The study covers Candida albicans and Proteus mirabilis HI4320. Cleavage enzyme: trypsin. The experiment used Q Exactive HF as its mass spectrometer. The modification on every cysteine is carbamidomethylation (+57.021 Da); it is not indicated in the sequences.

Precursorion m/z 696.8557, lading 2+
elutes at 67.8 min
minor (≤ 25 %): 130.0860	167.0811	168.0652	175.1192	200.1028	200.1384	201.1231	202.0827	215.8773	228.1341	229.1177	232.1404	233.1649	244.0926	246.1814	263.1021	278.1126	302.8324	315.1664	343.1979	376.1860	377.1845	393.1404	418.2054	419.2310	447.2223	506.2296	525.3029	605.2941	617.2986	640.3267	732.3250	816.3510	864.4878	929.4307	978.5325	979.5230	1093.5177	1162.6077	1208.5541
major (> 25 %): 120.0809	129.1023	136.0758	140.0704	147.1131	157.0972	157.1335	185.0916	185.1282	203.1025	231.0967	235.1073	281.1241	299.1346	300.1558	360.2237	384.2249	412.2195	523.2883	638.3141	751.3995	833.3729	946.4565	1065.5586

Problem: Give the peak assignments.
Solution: y1+ at 147.1131, y2+ at 246.1814, y3+ at 360.2237, y4+ at 523.2883, y5+ at 638.3141, y6+ at 751.3995, y7+ at 864.4878, y8+ at 978.5325, y9+ at 1065.5586, y10+ at 1162.6077, b2+ at 231.0967, y1-H2O+ at 129.1023, y1-NH3+ at 130.0860, y3-NH3+ at 343.1979, a2+ at 203.1025, a3+ at 300.1558, internal PSN-H2O at 281.1241, internal PSN at 299.1346, internal SNI at 315.1664, internal YNV at 377.1845, internal DYN at 393.1404, internal PSNI at 412.2195, internal PSNIL at 525.3029, internal PSNILD at 640.3267, immonium Y at 136.0758

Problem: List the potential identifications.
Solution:
1. TEPSNILDYNVK: 99%
Probable co-eluting peptide: ALDFITDRENQA [z=2] - b2+ at 185.1282, b4+ at 447.2223, y5+ at 617.2986, y6+ at 732.3250, y7+ at 833.3729, y8+ at 946.4565, y10+ at 1208.5541